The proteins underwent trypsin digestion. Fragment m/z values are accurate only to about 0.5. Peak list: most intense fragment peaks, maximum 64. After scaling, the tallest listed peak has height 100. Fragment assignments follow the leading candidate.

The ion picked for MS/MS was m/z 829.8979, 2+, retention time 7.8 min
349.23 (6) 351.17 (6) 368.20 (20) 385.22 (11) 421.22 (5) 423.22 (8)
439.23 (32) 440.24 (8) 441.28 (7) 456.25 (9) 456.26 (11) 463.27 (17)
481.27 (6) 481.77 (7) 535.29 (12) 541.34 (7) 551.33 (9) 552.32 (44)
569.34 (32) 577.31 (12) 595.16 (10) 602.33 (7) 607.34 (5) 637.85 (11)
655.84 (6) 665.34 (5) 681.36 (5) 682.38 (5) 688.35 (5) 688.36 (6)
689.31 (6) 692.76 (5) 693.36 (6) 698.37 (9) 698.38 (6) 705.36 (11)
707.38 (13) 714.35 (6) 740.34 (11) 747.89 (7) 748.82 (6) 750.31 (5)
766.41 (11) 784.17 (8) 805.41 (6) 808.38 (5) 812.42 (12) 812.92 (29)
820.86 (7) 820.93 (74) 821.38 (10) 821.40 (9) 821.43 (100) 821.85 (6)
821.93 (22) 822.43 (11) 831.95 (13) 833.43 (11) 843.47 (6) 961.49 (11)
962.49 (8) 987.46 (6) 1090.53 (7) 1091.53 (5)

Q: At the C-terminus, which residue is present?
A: K, that is, lysine.

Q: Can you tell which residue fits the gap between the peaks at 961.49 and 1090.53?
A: Between the peaks lies a gap of 129.04, matching glutamate (E), for which the residue mass is 129.04.

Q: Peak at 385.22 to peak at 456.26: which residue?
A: Here the gap is 71.04, a match for alanine (A) with its residue mass of 71.04.

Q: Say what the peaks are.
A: 349.23 y3 +AMK; 463.27 y5 +GG; 577.31 y6 +N; 705.36 y7 +Q; 833.43 y8 +Q; 961.49 y9 +Q; 481.27 y9^2+; 1090.53 y10 +E; 602.33 y11^2+ +L; 637.85 y12^2+ +A; 385.22 b3 +QQQ; 456.26 b4 +A; 569.34 b5 +L; 698.37 b6 +E; 688.36 y7-NH3; 368.20 b3-NH3; 439.23 b4-NH3; 551.33 b5-H2O; 552.32 b5-NH3; 681.36 b6-NH3; 808.38 b7-H2O; 541.34 a5; 820.93 prec-H2O^2+; 440.24 b4-NH3 M+1; 962.49 y9 M+1; 1091.53 y10 M+1

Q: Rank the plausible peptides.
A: QQQALEQQQNGGAMK [99%]

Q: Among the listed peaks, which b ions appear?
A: b3, b4, b5 and b6.

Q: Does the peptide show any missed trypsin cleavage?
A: Count: 0.